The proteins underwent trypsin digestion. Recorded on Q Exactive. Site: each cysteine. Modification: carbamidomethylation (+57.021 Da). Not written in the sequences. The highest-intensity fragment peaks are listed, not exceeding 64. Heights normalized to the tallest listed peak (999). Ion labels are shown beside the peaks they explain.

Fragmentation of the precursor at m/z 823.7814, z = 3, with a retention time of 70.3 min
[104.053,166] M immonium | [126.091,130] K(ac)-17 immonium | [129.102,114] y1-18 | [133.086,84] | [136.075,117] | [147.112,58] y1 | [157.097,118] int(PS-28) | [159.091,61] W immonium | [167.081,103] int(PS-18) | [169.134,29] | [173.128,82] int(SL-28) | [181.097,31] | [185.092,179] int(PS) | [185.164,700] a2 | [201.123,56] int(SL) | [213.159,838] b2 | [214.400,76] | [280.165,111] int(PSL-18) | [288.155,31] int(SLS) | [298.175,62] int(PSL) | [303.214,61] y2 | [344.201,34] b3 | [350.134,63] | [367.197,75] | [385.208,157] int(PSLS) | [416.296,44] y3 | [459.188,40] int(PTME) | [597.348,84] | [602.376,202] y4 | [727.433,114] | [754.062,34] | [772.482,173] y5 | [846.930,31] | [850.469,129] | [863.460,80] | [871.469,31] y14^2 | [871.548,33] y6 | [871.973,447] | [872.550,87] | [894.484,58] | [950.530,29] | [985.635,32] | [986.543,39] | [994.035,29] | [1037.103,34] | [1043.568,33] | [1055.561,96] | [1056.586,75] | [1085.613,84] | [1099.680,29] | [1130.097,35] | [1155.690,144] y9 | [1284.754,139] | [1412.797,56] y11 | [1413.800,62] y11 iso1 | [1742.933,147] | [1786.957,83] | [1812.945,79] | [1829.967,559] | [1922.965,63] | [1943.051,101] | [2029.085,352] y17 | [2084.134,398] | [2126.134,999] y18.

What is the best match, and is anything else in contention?
VLMPSLSPTMEQGNIVK[Acetyl]WLRK
Est. probability: 98%

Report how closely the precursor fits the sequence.
m/z calculated: 823.7834. Resulting error: -2.4 ppm.

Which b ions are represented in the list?
b2 and b3.